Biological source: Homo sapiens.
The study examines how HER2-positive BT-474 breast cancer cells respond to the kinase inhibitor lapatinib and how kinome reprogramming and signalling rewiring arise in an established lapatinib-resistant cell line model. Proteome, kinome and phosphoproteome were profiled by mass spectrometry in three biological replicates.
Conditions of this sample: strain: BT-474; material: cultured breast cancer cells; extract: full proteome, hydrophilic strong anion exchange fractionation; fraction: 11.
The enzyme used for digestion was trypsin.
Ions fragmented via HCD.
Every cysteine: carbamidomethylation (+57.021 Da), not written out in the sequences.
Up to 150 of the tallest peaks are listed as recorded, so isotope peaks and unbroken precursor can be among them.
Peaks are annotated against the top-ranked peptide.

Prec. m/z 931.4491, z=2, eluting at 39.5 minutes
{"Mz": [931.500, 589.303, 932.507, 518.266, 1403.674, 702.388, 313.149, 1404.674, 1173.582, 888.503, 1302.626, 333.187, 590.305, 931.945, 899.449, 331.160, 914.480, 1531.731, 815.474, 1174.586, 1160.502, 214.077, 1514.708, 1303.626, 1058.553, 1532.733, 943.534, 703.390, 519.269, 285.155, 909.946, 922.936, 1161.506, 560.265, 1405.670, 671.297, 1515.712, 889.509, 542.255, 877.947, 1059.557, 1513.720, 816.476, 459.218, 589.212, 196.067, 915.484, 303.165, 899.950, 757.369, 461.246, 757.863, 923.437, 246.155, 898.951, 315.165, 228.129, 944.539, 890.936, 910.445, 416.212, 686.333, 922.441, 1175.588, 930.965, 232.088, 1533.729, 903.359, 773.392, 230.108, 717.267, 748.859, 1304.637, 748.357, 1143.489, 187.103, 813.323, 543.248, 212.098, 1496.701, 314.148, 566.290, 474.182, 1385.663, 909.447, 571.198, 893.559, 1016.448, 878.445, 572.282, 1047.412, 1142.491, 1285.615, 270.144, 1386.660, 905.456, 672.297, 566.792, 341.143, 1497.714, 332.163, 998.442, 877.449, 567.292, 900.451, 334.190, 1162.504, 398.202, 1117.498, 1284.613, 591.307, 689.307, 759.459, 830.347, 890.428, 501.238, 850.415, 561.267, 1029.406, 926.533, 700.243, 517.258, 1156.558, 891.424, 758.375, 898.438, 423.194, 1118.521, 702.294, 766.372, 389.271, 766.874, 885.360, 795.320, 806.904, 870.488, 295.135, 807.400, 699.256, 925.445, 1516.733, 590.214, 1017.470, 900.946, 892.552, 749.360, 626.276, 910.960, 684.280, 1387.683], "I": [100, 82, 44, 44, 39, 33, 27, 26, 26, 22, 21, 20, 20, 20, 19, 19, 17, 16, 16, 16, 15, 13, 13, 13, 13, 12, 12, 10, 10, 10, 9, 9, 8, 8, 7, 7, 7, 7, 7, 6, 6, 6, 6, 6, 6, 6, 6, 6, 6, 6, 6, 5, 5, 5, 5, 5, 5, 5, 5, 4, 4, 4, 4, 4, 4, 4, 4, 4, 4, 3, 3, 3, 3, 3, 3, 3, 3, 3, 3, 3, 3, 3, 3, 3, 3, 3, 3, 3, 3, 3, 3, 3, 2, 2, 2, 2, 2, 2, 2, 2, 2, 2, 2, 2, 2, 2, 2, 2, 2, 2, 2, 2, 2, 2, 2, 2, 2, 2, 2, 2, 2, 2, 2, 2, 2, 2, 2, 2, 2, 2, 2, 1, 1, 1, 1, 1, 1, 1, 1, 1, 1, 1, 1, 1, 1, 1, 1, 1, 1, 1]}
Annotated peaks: y2 = 246.155, y3 = 333.187, y4 = 461.246, y5 = 518.266, y6 = 589.303, y7 = 702.388, y8 = 815.474, y9 = 943.534, y10 = 1058.553, y11 = 1173.582, y12 = 1302.626, y13 = 1403.674, y14 = 1531.731, y14++ = 766.372, b3 = 331.160, b4 = 459.218, b5 = 560.265, b6 = 689.307, b9 = 1047.412, b10 = 1160.502, y5-NH3 = 501.238, y6-NH3 = 572.282, y11-NH3 = 1156.558, y12-H2O = 1284.613, y13-H2O = 1385.663, y14-H2O = 1513.720, y14-NH3 = 1514.708, y14-H2O++ = 757.369, y15-H2O++ = 806.904, y16-H2O++ = 850.415, b3-H2O = 313.149, b5-H2O = 542.255, b6-H2O = 671.297, b9-H2O = 1029.406, b10-H2O = 1142.491, a3 = 303.165, parent-H2O++ = 922.441, parent-NH3++ = 922.936, int. SVQ = 315.165, int. SVQT = 416.212, int. QTED = 474.182, b3 isotope = 332.163, y3 isotope = 334.190, y5 isotope = 519.269, b5 isotope = 561.267, y6 isotope = 590.305, y6 2nd isotope = 591.307, b6-H2O isotope = 672.297, y7 isotope = 703.390, y14++ isotope = 766.874, y15-H2O++ isotope = 807.400, y8 isotope = 816.476, parent-NH3++ isotope = 923.437, y9 isotope = 944.539, y10 isotope = 1059.557, b10-H2O isotope = 1143.489, b10 isotope = 1161.506, b10 2nd isotope = 1162.504, y11 isotope = 1174.586, y11 2nd isotope = 1175.588, y12-H2O isotope = 1285.615, y12 isotope = 1303.626, y12 2nd isotope = 1304.637, y13-H2O isotope = 1386.660, y13 isotope = 1404.674, y13 2nd isotope = 1405.670, y14-NH3 isotope = 1515.712, y14 isotope = 1532.733, y14 2nd isotope = 1533.729
Matches:
  (carb)-TSVQTEDDQLIAGQSAR (secure, 99%)